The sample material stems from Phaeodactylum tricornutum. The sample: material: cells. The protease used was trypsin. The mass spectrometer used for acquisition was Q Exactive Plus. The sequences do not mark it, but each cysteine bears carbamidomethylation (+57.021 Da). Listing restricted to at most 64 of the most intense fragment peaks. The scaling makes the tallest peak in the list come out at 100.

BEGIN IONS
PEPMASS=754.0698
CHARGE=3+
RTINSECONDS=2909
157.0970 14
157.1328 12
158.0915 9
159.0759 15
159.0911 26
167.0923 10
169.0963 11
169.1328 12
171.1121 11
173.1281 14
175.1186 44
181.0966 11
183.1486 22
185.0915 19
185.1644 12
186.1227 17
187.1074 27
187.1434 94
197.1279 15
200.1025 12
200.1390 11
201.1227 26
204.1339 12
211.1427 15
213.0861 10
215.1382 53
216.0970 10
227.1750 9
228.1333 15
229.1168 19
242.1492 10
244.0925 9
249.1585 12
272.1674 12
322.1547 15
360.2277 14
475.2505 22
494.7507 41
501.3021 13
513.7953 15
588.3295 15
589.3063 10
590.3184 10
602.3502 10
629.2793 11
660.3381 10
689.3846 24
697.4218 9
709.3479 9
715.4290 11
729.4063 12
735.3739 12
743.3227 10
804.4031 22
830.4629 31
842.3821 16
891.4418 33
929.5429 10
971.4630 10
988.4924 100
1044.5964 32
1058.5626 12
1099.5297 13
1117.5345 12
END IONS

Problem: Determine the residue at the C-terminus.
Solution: The residue is lysine (K).

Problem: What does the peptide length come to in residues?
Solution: 21 residues.

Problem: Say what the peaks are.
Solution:
mz,ion
157.0970,internal PS-28
159.0759,internal TG
185.0915,internal PS
186.1227,internal GK
187.1434,a2
197.1279,b2-18
201.1227,internal LD-28
215.1382,b2
229.1168,internal LD
242.1492,b5-18^2+
360.2277,y3
475.2505,y4
494.7507,y9^2+
501.3021,b5
513.7953,b10-18^2+
588.3295,y5
602.3502,b6
629.2793,internal PSDTID
689.3846,y6
697.4218,b7-18
715.4290,b7
804.4031,y7
891.4418,y8
971.4630,y9-17
988.4924,y9
1044.5964,b10
1099.5297,y10-18
1117.5345,y10

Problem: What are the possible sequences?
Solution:
  TLTGKTITLDVEPSDTIDNVK 0.99

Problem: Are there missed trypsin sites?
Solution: It contains 1, located after K5.

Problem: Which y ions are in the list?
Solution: y3, y4, y5, y6, y7, y8, y9 and y10.